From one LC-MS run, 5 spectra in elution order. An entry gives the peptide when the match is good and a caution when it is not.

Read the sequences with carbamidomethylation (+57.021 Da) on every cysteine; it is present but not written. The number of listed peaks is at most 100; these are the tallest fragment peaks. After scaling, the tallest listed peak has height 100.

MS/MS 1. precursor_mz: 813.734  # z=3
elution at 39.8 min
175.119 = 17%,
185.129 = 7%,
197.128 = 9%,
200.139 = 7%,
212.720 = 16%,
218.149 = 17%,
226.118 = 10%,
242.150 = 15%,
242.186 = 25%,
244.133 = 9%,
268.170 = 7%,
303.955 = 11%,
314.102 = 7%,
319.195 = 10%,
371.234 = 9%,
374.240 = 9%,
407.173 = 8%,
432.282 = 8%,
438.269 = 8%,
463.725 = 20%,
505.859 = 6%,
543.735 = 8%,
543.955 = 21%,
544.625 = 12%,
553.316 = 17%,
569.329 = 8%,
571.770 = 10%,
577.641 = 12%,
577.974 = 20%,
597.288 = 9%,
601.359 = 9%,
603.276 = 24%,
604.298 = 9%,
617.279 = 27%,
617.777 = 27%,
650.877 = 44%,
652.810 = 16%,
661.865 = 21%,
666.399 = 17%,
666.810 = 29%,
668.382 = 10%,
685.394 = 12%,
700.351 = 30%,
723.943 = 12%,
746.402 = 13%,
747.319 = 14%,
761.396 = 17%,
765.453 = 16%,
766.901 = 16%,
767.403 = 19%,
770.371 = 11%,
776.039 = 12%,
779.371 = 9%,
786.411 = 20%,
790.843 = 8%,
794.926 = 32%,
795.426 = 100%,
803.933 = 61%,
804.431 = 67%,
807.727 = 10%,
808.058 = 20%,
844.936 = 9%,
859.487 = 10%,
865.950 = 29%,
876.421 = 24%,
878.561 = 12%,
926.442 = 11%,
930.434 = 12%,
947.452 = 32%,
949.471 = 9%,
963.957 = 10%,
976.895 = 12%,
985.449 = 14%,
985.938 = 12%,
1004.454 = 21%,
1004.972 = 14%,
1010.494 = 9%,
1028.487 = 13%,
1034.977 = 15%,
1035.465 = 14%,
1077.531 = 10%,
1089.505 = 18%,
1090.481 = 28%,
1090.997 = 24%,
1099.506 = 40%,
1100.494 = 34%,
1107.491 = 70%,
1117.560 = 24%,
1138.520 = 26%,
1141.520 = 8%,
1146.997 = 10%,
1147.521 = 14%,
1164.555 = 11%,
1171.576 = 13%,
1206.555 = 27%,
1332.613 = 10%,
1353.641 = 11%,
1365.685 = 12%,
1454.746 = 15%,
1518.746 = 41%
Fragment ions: 218.149 -> y2; 319.195 -> y3; 432.282 -> y4; 746.402 -> y7; 859.487 -> y8; 1117.560 -> y10; 985.449 -> y17++; 1034.977 -> y18++; 1099.506 -> y19++; 776.039 -> y20+++; 242.186 -> b2; 371.234 -> b3; 1171.576 -> b10; 790.843 -> b13++; 1004.454 -> b17++; 200.139 -> y2-H2O; 1090.481 -> y19-H2O++; 1090.997 -> y19-NH3++; 652.810 -> b11-H2O++; 1138.520 -> b20-NH3++; 807.727 -> parent-H2O+++; 808.058 -> parent-NH3+++
Suggested sequence: IKEVTERAEDEEEINAELTAK, carrying a sodium ion in place of a proton (+21.982 Da) at an undetermined site
Posterior probability: 90%

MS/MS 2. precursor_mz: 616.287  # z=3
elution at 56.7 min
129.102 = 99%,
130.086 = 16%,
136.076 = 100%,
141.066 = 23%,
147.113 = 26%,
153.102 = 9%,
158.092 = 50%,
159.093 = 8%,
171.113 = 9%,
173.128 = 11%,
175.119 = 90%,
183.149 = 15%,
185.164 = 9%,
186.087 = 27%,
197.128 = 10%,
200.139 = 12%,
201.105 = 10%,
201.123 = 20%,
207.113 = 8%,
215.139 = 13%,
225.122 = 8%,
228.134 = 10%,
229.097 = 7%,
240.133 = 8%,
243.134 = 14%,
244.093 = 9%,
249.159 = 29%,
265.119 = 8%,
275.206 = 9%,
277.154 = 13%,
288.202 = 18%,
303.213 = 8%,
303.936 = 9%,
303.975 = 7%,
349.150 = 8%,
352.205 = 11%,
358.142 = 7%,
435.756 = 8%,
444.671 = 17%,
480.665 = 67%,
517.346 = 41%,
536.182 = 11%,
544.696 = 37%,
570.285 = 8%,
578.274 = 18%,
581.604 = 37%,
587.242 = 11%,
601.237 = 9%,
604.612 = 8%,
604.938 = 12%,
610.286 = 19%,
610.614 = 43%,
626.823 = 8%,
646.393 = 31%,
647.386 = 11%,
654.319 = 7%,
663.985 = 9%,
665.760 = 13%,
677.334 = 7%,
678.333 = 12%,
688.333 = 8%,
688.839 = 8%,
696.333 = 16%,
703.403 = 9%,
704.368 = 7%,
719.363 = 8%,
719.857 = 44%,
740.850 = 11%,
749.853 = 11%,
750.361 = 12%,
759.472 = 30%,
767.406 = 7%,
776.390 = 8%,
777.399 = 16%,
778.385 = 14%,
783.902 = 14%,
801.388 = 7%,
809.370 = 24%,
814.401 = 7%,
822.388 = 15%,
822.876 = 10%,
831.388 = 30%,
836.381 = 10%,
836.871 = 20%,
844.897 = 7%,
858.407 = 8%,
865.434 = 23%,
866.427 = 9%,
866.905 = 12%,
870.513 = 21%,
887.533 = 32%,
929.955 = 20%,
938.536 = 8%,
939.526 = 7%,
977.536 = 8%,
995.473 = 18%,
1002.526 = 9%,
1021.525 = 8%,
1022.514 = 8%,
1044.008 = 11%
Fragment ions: 175.119 -> y1; 303.213 -> y2; 517.346 -> y4; 646.393 -> y5; 759.472 -> y6; 887.533 -> y7; 749.853 -> y12++; 831.388 -> y13++; 866.905 -> y14++; 578.274 -> y14+++; 186.087 -> b2; 349.150 -> b3; 836.871 -> b14++; 200.139 -> y3-NH3++; 435.756 -> y7-NH3++; 740.850 -> y12-H2O++; 822.388 -> y13-H2O++; 822.876 -> y13-NH3++; 158.092 -> a2; 610.286 -> parent-H2O+++; 610.614 -> parent-NH3+++; 136.076 -> Imm-Y; 750.361 -> y12++ 13C
Suggested sequence: NAYEESLDQLETLKR plus a calcium ion in place of two protons (+37.947 Da), site not determined
Posterior probability: 90%

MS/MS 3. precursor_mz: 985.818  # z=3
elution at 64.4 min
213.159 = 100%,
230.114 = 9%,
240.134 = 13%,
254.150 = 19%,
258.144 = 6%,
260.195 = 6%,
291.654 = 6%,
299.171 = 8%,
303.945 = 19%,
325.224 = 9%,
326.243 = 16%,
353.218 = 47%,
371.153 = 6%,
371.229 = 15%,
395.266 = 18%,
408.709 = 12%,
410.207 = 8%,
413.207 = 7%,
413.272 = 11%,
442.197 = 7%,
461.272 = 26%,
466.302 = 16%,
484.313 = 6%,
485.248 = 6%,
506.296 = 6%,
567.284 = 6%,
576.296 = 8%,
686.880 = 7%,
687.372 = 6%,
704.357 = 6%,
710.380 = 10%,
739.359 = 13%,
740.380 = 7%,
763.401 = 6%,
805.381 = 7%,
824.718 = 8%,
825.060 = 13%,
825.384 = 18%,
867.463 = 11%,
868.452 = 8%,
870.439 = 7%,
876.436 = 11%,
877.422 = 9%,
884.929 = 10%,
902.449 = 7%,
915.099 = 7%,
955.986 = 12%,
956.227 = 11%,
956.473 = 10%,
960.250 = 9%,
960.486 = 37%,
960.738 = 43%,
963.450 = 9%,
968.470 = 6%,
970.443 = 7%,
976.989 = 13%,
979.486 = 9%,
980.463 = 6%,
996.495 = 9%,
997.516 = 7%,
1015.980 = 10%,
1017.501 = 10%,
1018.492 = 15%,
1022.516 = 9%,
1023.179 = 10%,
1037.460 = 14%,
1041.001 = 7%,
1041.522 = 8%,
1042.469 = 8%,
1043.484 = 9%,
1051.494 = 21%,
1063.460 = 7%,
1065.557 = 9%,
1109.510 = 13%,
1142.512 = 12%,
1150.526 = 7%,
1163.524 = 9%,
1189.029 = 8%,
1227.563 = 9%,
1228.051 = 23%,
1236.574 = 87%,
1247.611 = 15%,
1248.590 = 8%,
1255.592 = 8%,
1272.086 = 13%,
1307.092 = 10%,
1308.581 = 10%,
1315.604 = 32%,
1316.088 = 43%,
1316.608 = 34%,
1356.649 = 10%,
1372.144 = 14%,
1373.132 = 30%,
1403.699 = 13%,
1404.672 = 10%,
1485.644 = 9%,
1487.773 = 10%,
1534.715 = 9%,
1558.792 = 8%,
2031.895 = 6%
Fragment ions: 260.195 -> y2; 461.272 -> y4; 576.296 -> y5; 739.359 -> y6; 867.463 -> y7; 996.495 -> y8; 567.284 -> y9++; 1247.611 -> y10; 1403.699 -> y12; 1534.715 -> y13; 956.473 -> y16++; 1236.574 -> y22++; 1272.086 -> y23++; 1315.604 -> y24++; 1372.144 -> y25++; 915.099 -> y25+++; 213.159 -> b2; 326.243 -> b3; 413.272 -> b4; 484.313 -> b5; 876.436 -> b9; 980.463 -> b19++; 979.486 -> y8-NH3; 1227.563 -> y22-H2O++; 1228.051 -> y22-NH3++; 1307.092 -> y24-NH3++; 395.266 -> b4-H2O; 466.302 -> b5-H2O
Suggested sequence: VIISAPSADAPMFVMGVNHEKYDNSLK + a sodium ion in place of a proton (+21.982 Da) (site open)
Posterior probability: 90%

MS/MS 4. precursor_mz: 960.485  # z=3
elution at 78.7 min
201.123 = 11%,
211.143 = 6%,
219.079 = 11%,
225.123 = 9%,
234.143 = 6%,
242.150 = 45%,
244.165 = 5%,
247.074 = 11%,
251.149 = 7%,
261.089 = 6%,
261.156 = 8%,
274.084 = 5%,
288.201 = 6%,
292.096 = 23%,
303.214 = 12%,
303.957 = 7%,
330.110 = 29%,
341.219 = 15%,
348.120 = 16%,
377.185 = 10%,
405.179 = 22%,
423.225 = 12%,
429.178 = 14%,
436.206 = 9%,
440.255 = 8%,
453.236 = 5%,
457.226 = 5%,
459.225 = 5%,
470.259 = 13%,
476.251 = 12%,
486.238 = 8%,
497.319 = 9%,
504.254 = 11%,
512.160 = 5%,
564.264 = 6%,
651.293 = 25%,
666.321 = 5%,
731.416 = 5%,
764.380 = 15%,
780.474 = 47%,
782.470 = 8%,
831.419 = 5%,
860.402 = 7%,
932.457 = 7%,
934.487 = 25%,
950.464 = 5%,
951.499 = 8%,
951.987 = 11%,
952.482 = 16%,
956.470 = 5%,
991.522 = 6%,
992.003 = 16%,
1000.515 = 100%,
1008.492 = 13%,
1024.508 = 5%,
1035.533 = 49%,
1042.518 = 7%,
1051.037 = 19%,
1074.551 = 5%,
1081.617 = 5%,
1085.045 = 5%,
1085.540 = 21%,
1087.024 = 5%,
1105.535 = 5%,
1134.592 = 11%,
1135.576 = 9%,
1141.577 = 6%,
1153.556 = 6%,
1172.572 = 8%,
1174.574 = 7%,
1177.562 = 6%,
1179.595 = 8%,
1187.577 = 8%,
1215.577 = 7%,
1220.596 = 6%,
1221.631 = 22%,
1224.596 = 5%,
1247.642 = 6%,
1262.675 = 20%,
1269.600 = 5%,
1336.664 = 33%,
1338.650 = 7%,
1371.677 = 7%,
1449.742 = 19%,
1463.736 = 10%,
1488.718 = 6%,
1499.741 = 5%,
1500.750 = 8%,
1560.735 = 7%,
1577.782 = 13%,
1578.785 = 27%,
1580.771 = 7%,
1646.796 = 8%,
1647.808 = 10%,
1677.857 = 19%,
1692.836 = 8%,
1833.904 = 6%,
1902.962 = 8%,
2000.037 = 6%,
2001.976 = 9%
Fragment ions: 303.214 -> y2; 731.416 -> y5; 951.499 -> y7; 476.251 -> y7++; 1262.675 -> y10; 1463.736 -> y13; 1577.782 -> y14; 1692.836 -> y15; 1902.962 -> y17; 951.987 -> y17++; 2000.037 -> y18; 1000.515 -> y18++; 1051.037 -> y19++; 1187.577 -> y21++; 292.096 -> b3; 405.179 -> b4; 504.254 -> b5; 934.487 -> y7-NH3; 1035.533 -> y8-NH3; 991.522 -> y18-H2O++; 992.003 -> y18-NH3++; 1042.518 -> y19-NH3++; 1135.576 -> y20-NH3++; 274.084 -> b3-H2O; 486.238 -> b5-H2O; 860.402 -> b8-H2O; 377.185 -> a4; 423.225 -> int. PPLD; 952.482 -> y17++ 13C; 1578.785 -> y14 13C
Suggested sequence: GSM[+15.9949]LVSWTPPLDNGGSPITGYWLEKR with an M+2 precursor
Posterior probability: 99%
Theoretical neutral mass: 2876.4167 Da | Explained intensity: 41%

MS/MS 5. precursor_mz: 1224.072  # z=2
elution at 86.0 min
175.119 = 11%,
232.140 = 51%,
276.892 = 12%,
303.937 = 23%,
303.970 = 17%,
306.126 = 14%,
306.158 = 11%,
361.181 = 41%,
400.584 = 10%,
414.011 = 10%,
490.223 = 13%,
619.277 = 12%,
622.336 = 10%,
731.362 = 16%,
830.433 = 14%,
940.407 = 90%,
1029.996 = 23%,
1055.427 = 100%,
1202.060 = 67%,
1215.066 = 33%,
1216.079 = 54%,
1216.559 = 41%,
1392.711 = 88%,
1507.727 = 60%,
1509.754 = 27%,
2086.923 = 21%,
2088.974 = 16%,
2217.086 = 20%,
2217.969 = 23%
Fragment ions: 175.119 -> y1; 232.140 -> y2; 361.181 -> y3; 490.223 -> y4; 731.362 -> y7; 830.433 -> y8; 1392.711 -> y13; 1507.727 -> y14; 1029.996 -> y19++; 619.277 -> b6; 940.407 -> b9; 1055.427 -> b10; 2086.923 -> b20; 1215.066 -> parent-H2O++
Suggested sequence: TASEMVLADDNFSTIVAAVEEGR with a sodium ion in place of a proton (+21.982 Da); the site is not settled
Posterior probability: 40%

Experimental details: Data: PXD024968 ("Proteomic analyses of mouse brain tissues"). The sample derives from Mus musculus. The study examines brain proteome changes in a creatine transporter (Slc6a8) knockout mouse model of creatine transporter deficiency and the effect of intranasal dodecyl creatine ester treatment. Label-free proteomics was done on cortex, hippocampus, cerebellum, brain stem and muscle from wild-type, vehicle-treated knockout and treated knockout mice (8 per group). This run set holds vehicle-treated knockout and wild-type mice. Proteins were cut into peptides with trypsin. Which instrument and fragmentation? Q Exactive HF and HCD.